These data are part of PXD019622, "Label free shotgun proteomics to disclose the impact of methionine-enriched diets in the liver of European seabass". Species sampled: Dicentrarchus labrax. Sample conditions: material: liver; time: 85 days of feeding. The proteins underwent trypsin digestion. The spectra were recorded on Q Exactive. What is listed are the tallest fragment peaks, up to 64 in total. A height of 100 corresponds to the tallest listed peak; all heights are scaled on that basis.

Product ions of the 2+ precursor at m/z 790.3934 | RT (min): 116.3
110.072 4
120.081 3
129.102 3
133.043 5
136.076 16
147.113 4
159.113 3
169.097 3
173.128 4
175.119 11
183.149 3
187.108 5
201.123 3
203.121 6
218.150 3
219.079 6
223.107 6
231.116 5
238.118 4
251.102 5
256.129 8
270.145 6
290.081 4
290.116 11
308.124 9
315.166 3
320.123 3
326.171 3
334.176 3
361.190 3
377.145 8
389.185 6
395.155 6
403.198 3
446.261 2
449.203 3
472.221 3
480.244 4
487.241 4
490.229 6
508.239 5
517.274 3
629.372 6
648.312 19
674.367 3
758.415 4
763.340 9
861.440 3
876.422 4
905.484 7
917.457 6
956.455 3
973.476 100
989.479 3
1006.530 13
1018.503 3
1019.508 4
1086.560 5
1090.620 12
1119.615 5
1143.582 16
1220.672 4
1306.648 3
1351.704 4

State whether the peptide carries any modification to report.
No modifications to list.

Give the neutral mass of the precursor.
1578.772 Da, i.e. (m/z − 1.00728) × 2.

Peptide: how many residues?
Its length is 14 residues.

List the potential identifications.
VSSYGLPIDMLNDR
Match confidence: firm

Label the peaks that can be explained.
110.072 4 ?
120.081 3 ?
129.102 3 ?
133.043 5 ?
136.076 16 Y immonium
147.113 4 ?
159.113 3 a2
169.097 3 b2-H2O
173.128 4 ?
175.119 11 y1
183.149 3 ?
187.108 5 b2
201.123 3 ?
203.121 6 ?
218.150 3 ?
219.079 6 ?
223.107 6 internal SY-CO
231.116 5 ?
238.118 4 ?
251.102 5 internal SY
256.129 8 b3-H2O
270.145 6 ?
290.081 4 ?
290.116 11 ?
308.124 9 internal SYG
315.166 3 ?
320.123 3 ?
326.171 3 internal PID
334.176 3 internal YGL
361.190 3 ?
377.145 8 ?
389.185 6 ?
395.155 6 internal SSYG
403.198 3 ?
446.261 2 ?
449.203 3 ?
472.221 3 ?
480.244 4 ?
487.241 4 y8++
490.229 6 ?
508.239 5 ?
517.274 3 y4
629.372 6 ?
648.312 19 y5
674.367 3 ?
758.415 4 ?
763.340 9 y6
861.440 3 ?
876.422 4 y7
905.484 7 ?
917.457 6 ?
956.455 3 y8-NH3
973.476 100 y8
989.479 3 ?
1006.530 13 ?
1018.503 3 ?
1019.508 4 ?
1086.560 5 y9
1090.620 12 ?
1119.615 5 ?
1143.582 16 y10
1220.672 4 ?
1306.648 3 y11
1351.704 4 ?